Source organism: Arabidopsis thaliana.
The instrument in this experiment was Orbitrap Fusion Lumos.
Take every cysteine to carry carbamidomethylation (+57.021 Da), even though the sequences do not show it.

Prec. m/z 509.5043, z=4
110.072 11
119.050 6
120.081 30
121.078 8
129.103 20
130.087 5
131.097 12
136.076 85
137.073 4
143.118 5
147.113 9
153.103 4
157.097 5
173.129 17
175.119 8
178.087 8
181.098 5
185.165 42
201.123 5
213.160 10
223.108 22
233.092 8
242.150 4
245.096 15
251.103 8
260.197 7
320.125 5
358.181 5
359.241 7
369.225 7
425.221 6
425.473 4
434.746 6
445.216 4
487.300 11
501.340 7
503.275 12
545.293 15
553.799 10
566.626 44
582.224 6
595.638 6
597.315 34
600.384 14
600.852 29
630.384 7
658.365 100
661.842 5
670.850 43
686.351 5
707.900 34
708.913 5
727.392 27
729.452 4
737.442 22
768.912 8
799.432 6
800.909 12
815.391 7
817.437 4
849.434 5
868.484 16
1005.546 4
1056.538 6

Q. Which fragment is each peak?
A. y1 +R at 175.12 | y3 +AL at 359.24 | y4 +Q at 487.30 | y5 +L at 600.38 | y6 +H at 737.44 | y6 2+ at 369.23 | y7 +M at 868.48 | y7 2+ at 434.75 | y8 +H at 1005.55 | y8 2+ at 503.28 | y9 2+ +T at 553.80 | y10 2+ +S at 597.32 | y11 2+ +F at 670.85 | y12 2+ +I at 727.39 | y13 2+ +M(ox) at 800.91 | y14 2+ +P at 849.43 | y14 3+ at 566.63 | y14 4+ at 425.22 | y15 3+ +S at 595.64 | b2 +YS at 251.10 | b5 +SPM(ox) at 582.22 | y11-H2O 2+ at 661.84 | y13-CH4SO 2+ at 768.91 | y14-CH4SO 2+ at 817.44 | b2-H2O at 233.09 | b3-H2O at 320.13 | a2 at 223.11 | internal LQ at 242.15 | internal PM(ox) at 245.10 | internal PM(ox)I at 358.18 | internal SPM(ox)I at 445.22 | imm. H at 110.07 | imm. F at 120.08 | imm. Y at 136.08 | y14 4+ iso1 at 425.47

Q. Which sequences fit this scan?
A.
  YSSPM(ox)IFSTHMHLQALR | firm